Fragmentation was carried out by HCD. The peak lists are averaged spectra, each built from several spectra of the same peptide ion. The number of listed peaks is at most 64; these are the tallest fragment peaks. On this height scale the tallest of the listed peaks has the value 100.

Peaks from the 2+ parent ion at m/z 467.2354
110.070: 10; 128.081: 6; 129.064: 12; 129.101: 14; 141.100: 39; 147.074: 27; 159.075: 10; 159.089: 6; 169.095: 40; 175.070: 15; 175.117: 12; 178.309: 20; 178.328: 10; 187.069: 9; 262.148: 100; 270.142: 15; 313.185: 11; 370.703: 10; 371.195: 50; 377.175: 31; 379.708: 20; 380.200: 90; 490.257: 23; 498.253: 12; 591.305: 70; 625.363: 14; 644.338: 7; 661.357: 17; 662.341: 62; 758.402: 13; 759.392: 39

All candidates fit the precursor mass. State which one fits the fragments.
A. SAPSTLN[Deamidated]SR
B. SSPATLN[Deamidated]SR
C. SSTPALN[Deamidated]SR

B, sequence SSPATLN[Deamidated]SR.

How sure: 99%
What each peak is: [(141.100, "internal PA-CO"), (147.074, "a2"), (169.095, "internal PA"), (175.070, "b2"), (175.117, "y1"), (262.148, "y2"), (270.142, "internal PAT"), (371.195, "y7-H2O^2"), (377.175, "y3"), (380.200, "y7^2"), (490.257, "y4"), (498.253, "internal PATLN[Deamidated]"), (591.305, "y5"), (662.341, "y6"), (759.392, "y7")]